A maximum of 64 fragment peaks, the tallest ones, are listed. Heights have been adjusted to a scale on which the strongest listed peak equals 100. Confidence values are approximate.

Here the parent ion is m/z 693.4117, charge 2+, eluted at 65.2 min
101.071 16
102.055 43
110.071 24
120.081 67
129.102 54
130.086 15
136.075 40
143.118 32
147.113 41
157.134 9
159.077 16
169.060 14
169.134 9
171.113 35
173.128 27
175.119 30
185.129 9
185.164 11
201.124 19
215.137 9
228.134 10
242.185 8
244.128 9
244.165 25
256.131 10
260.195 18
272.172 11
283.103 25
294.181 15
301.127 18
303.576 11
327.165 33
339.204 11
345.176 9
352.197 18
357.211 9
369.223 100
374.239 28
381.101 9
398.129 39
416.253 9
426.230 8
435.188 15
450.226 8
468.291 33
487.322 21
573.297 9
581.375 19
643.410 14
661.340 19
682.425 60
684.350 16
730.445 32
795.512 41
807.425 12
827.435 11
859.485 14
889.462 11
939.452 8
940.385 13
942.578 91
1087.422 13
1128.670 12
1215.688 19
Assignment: VASSVFITLVPPR
Confidence: high, 99%
PTMs: none
Elemental formula: C65H108N16O17
Calculated monoisotopic mass: 1384.8078 Da
Precursor error: +0.7 ppm
Explained intensity: 46%
Cleavages seen: 11 of 12
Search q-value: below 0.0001
Protein match: Filamin-binding LIM protein 1 (FBLIM1, Q1JQB5)
Residues the ladder does not order: V1-A2
Fragment matches: 175.119 (y1) | 272.172 (y2) | 369.223 (y3) | 468.291 (y4) | 581.375 (y5) | 682.425 (y6) | 795.512 (y7) | 942.578 (y8) | 1128.670 (y10) | 1215.688 (y11) | 171.113 (b2) | 345.176 (b4) | 352.197 (y3-NH3) | 327.165 (b4-H2O) | 426.230 (b5-H2O) | 573.297 (b6-H2O) | 143.118 (a2) | 159.077 (internal-AS) | 215.137 (internal-IT) | 294.181 (internal-VPP) | 120.081 (F immonium)

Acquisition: Source organism: Bos taurus. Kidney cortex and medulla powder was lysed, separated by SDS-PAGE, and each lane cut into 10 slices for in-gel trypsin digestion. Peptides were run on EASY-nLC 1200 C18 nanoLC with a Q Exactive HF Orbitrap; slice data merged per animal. Experimental condition: strain: German Holstein; material: kidney cortex and medulla; medium: total mixed ration, 15% crude protein. Proteins were digested with trypsin. The mass spectrometer used for acquisition was Q Exactive HF.